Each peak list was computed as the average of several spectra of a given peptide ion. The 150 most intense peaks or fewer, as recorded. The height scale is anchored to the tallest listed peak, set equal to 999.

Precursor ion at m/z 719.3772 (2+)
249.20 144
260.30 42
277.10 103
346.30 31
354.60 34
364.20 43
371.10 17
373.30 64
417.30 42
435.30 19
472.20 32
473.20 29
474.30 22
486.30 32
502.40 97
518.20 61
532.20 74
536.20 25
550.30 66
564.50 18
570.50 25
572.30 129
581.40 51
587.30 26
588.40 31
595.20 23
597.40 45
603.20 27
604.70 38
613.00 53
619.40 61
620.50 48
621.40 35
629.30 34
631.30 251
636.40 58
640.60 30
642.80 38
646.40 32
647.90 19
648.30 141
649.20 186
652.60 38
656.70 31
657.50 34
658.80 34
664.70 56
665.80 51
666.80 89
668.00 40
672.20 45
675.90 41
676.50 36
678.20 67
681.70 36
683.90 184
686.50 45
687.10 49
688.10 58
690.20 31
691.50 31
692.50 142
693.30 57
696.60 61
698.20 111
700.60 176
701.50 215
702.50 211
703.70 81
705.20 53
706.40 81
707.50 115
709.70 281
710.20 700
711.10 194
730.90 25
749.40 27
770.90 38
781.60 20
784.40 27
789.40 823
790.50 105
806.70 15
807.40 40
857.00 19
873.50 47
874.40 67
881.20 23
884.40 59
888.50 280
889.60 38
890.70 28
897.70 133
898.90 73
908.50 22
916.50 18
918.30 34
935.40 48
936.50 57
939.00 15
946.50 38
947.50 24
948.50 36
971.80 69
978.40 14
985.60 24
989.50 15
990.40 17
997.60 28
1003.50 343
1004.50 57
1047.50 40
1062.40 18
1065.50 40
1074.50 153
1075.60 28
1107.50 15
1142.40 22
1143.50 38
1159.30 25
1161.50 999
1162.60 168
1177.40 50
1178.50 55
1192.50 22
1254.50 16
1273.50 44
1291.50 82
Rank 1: YLSADVSAEEIIK
Match probability: 0.99
Not ruled out: none close
Modified residues: none; Monoisotopic mass: 1436.7399 Da; Intensity explained: 51%; Bonds covered: 10 of 12
Fragment matches:
249.20: a2
260.30: y2
277.10: b2
364.20: b3
373.30: y3
502.40: y4 or y9²⁺
532.20: b5-H2O
550.30: b5
572.30: y11-H2O²⁺
631.30: y5
649.20: b6
710.20: precursor-H2O²⁺
789.40: y7
790.50: y7 iso1
807.40: b8
888.50: y8
889.60: y8 iso1
918.30: b9-H2O
936.50: b9
1003.50: y9
1004.50: y9 iso1
1047.50: b10-H2O
1065.50: b10
1074.50: y10
1075.60: y10 iso1
1143.50: y11-H2O
1161.50: y11
1162.60: y11 iso1
1178.50: b11
1273.50: b12-H2O
1291.50: b12

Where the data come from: This sample is of Schizosaccharomyces pombe origin. Precursors were fragmented using CID. The fragment scans are low resolution (about ±0.5 m/z).